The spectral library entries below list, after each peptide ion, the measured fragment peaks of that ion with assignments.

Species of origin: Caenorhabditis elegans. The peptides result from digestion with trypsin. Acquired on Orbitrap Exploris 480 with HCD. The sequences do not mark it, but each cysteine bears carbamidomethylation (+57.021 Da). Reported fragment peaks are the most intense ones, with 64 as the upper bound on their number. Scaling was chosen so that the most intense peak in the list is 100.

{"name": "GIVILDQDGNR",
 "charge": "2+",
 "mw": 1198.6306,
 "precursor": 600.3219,
 "masses": [817.374, 270.180, 704.291, 930.458, 171.112, 143.117, 589.265, 185.164, 346.181, 1029.524, 213.159, 383.262, 129.101, 225.158, 461.208, 355.268, 199.179, 175.118, 136.075, 284.195, 669.318, 572.242, 687.270, 227.173, 913.441, 185.091, 465.733, 409.192, 800.348, 930.220, 171.130, 571.253, 591.251, 216.096, 201.122, 120.080, 147.111, 282.144, 342.200, 311.171, 1012.479, 645.339, 893.437, 124.038, 783.404, 799.370, 157.132, 670.311, 651.308, 215.138, 338.242, 540.268, 778.348, 186.124, 895.417, 911.456, 764.389, 228.135, 244.092, 788.376, 327.128, 496.357, 622.544, 161.705],
 "heights": [100, 66, 66, 59, 41, 39, 28, 24, 22, 21, 14, 14, 13, 12, 8, 8, 7, 7, 6, 5, 4, 4, 4, 4, 4, 4, 3, 3, 3, 3, 3, 3, 3, 3, 2, 2, 2, 2, 2, 2, 2, 2, 2, 2, 2, 2, 2, 2, 2, 2, 2, 2, 2, 2, 2, 2, 1, 1, 1, 1, 1, 1, 1, 1],
 "assignment": ["y7", "b3", "y6", "y8", "b2", "a2", "y5", "IV-28 internal", "y3", "y9", "IV internal", "b4", "", "", "y4", "a4", "IL-28 internal", "y1", "", "", "", "y5-17", "y6-17", "IL internal", "", "", "y8^2+", "y7^2+", "y7-17", "", "", "y5-18", "", "DQ-28 internal", "", "", "", "", "ILD internal", "", "", "", "", "", "", "y7-18", "", "", "", "", "", "", "", "", "", "", "", "", "DQ internal", "", "", "", "", ""]}
Chance of being right: 99%

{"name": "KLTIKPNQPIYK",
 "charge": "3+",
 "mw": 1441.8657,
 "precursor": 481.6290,
 "masses": [173.127, 129.101, 760.391, 201.122, 859.463, 657.886, 147.112, 689.354, 310.173, 618.314, 136.075, 494.285, 601.350, 475.951, 130.085, 520.313, 272.158, 262.151, 619.325, 187.143, 197.164, 430.234, 242.186, 987.559, 504.275, 120.080, 778.416, 215.138, 553.357, 631.346, 175.118, 795.467, 649.388, 212.102, 470.279, 391.192, 158.091, 502.297, 510.810, 186.086, 225.158, 251.149, 456.316, 472.757, 224.174, 550.819, 310.211, 841.453, 143.081, 128.106, 183.149, 195.112, 772.388, 211.144, 648.883, 273.165, 183.110, 462.281, 130.065, 228.131, 602.339, 485.775, 607.308, 257.122],
 "heights": [100, 91, 64, 33, 32, 23, 20, 17, 17, 15, 15, 15, 14, 13, 11, 11, 10, 9, 9, 9, 8, 6, 6, 6, 6, 6, 5, 5, 5, 5, 5, 4, 4, 4, 4, 4, 4, 4, 4, 3, 3, 3, 3, 3, 3, 3, 3, 3, 3, 3, 3, 3, 3, 3, 2, 2, 2, 2, 2, 2, 2, 2, 2, 2],
 "assignment": ["", "y1-18", "", "", "y7", "y11^2+", "y1", "", "y2", "", "imm(Y)", "y8^2+", "y10^2+", "p-17^3+", "y1-17", "y4", "", "", "", "", "", "y7^2+", "b2", "y8", "", "", "", "", "", "y5-17", "", "", "y11-17^2+", "", "", "", "", "b9-17^2+", "b9^2+", "", "b2-17", "", "b4", "", "b2-18", "y9^2+", "", "", "", "", "", "", "", "", "b11^2+", "", "", "b8^2+", "", "", "", "y8-17^2+", "", ""]}
Chance of being right: 99%

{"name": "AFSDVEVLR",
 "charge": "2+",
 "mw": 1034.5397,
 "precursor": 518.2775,
 "masses": [817.439, 191.117, 120.080, 129.101, 258.159, 633.338, 615.380, 147.112, 516.310, 226.118, 241.133, 219.112, 175.117, 730.403, 242.185, 143.118, 130.065, 453.207, 464.755, 819.456, 640.371, 634.953, 187.086, 632.837, 160.093, 190.880, 477.606, 124.840],
 "heights": [100, 87, 86, 56, 34, 22, 21, 20, 19, 18, 18, 16, 15, 14, 13, 13, 12, 11, 11, 11, 10, 10, 10, 10, 10, 9, 9, 9],
 "assignment": ["y7", "a2", "imm(F)", "", "", "", "y5", "", "y4", "", "", "b2", "y1", "y6", "", "", "", "", "", "", "", "", "", "", "", "", "", ""]}
Chance of being right: 99%